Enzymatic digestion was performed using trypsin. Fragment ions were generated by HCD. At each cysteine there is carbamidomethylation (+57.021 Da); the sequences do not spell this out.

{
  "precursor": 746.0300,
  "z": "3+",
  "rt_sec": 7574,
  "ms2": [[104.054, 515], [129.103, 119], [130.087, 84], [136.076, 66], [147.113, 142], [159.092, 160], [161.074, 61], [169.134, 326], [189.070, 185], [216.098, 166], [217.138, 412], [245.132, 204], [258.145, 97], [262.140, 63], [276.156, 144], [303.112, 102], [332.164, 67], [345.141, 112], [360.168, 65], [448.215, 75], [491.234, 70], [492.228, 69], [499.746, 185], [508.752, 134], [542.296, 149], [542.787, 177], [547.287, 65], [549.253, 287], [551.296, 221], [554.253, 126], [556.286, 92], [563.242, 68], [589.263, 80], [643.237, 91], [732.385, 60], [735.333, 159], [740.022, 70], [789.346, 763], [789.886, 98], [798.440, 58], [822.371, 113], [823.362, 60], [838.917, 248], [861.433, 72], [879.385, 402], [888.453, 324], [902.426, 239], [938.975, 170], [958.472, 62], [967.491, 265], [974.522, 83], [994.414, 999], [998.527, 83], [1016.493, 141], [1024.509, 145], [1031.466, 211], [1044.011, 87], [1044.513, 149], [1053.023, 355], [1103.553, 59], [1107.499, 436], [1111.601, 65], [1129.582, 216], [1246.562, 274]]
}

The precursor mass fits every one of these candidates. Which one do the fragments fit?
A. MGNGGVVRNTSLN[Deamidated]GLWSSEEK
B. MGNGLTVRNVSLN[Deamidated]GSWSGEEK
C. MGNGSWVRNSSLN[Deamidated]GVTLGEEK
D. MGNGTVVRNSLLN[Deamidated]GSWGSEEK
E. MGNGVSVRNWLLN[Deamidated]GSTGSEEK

D, MGNGTVVRNSLLN[Deamidated]GSWGSEEK.

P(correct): 99%
Fragment ions: [(104.05, "imm. M"), (129.10, "y1-H2O"), (130.09, "y1-NH3"), (147.11, "y1"), (159.09, "imm. W"), (161.07, "a2"), (189.07, "b2"), (258.15, "y2-H2O"), (276.16, "y2"), (303.11, "b3"), (492.23, "y4"), (499.75, "b10-H2O++"), (508.75, "b10++"), (549.25, "y5"), (554.25, "y10++"), (556.29, "b11-H2O++"), (735.33, "y6"), (740.02, "prec-H2O+++"), (822.37, "y7"), (838.92, "y15++"), (879.39, "y8"), (888.45, "y16++"), (938.98, "y17++"), (967.49, "y18++"), (994.41, "y9"), (1016.49, "b10"), (1024.51, "y19++"), (1044.01, "y20-H2O++"), (1044.51, "y20-NH3++"), (1053.02, "y20++"), (1107.50, "y10"), (1129.58, "b11")]